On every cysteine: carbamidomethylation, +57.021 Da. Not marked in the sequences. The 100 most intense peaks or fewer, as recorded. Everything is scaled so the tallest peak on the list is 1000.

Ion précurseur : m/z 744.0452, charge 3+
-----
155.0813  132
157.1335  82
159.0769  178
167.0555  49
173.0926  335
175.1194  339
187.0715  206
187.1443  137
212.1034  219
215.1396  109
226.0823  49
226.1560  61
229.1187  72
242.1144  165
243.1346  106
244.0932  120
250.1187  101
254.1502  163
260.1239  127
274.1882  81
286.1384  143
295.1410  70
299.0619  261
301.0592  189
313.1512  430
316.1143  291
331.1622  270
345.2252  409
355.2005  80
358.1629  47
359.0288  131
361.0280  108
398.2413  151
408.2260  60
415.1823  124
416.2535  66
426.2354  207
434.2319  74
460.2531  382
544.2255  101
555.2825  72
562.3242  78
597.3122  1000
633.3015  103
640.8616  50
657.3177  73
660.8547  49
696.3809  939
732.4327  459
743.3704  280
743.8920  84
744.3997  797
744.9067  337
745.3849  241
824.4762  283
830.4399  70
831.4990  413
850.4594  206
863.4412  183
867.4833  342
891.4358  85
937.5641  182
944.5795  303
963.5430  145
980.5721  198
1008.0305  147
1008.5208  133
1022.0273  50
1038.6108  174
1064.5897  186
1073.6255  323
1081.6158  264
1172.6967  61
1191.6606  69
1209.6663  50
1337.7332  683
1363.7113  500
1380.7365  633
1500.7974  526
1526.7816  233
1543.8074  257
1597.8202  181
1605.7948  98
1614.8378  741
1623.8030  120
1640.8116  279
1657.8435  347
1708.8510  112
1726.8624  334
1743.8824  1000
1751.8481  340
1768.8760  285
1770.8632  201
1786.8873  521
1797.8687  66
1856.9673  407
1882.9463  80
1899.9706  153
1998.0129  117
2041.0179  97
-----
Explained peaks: 175.1194 (y1 +R), 274.1882 (y2 +V), 345.2252 (y3 +A), 460.2531 (y4 +D), 597.3122 (y5 +H), 696.3809 (y6 +V), 867.4833 (y7 +K[Carbamyl]), 980.5721 (y8 +L), 1081.6158 (y9 +T), 1209.6663 (y10 +Q), 1380.7365 (y12 +GN), 1543.8074 (y13 +Y), 1657.8435 (y14 +N), 1786.8873 (y15 +E), 1899.9706 (y16 +I), 173.0926 (b2 +AT), 331.1622 (b4 +GT), 850.4594 (y7-NH3), 963.5430 (y8-NH3), 1064.5897 (y9-NH3), 1191.6606 (y10-H2O), 1363.7113 (y12-NH3), 1526.7816 (y13-NH3), 1640.8116 (y14-NH3), 1768.8760 (y15-H2O), 1882.9463 (y16-NH3), 2041.0179 (y18-NH3), 155.0813 (b2-H2O), 212.1034 (b3-H2O), 313.1512 (b4-H2O), 426.2354 (b5-H2O), 555.2825 (b6-H2O), 159.0769 (int(TG)), 187.0715 (int(DA)), 187.1443 (int(TI-CO)), 215.1396 (int(TI)), 226.0823 (int(EN-H2O)), 242.1144 (int(TGT-H2O)), 243.1346 (int(IE)), 244.0932 (int(EN)), 260.1239 (int(TGT)), 286.1384 (int(DAV))
Peptide call: ATGTIENYGNQTLK[Carbamyl]VHDAVR
Match confidence: high, 90%
Modifications: carbamylation on K14
Elemental formula: C94H152N30O33
Calculated mass: 2229.1138 Da
Precursor mass error: -0.0 ppm
Matched intensity: 47%
Cleavages seen: 16 of 19
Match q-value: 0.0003
Species: Enterobacter cloacae
Measured neutral mass: 2229.114 Da

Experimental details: The specimen is from Enterobacter cloacae. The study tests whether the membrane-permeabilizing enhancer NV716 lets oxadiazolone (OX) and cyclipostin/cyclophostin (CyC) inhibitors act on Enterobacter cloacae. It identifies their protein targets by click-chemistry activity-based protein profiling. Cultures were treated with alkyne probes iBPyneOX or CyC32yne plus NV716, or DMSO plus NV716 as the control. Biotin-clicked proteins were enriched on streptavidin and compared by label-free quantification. Sample details: strain: ATCC 23355; material: cell lysate; extract: streptavidin enrichment of click-labelled proteins. Digest: trypsin. Measured on Q Exactive Plus. Charge deconvolution was applied to those fragments whose charge was readable.